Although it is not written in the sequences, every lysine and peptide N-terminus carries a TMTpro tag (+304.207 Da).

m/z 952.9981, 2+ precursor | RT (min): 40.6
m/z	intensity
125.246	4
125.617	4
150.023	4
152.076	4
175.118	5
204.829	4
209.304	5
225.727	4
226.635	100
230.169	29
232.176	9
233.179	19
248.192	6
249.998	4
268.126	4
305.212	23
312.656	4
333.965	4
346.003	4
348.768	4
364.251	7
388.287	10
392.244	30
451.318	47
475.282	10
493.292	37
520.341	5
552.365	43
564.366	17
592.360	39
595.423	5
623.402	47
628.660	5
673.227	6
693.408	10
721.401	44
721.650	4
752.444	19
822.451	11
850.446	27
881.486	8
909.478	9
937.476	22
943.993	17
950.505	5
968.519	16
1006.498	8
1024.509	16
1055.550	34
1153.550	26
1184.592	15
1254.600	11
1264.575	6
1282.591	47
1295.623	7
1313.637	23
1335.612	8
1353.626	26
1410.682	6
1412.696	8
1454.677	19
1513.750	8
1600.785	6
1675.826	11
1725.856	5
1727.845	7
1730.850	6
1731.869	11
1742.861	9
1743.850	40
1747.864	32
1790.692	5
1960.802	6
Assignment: STVEESSEEATK, almost certain, 99%
PTMs: only the fixed ones | Calculated monoisotopic mass: 1903.9872 Da | Error: -2.9 ppm | Explained intensity: 65% | Bonds covered: 11 of 11 | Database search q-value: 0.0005 | Protein's organism: Mus musculus | Measured neutral mass: 1903.982 Da | Residues whose order the peaks leave open: none
Fragment assignments: 305.212 is whole tag; 364.251 is a1; 392.244 is b1; 451.318 is y1; 475.282 is b2-H2O; 493.292 is b2; 552.365 is y2; 564.366 is a3; 592.360 is b3; 623.402 is y3; 693.408 is a4; 721.401 is b4; 752.444 is y4; 822.451 is a5; 850.446 is b5; 881.486 is y5; 909.478 is a6; 937.476 is b6; 943.993 is parent-H2O^2+; 950.505 is y6-H2O; 968.519 is y6; 1006.498 is b7-H2O; 1024.509 is b7; 1055.550 is y7; 1153.550 is b8; 1184.592 is y8; 1254.600 is a9; 1264.575 is b9-H2O; 1282.591 is b9; 1295.623 is y9-H2O; 1313.637 is y9; 1335.612 is b10-H2O; 1353.626 is b10; 1412.696 is y10; 1454.677 is b11; 1513.750 is y11

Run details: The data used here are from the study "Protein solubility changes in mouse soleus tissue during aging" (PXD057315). This one is from Mus musculus. Conditions of this sample: run type: fraction series; material: soleus muscle; fraction: 30. Protein digestion was performed with trypsin. Mass spectrometer Orbitrap Exploris 480, fragmentation HCD.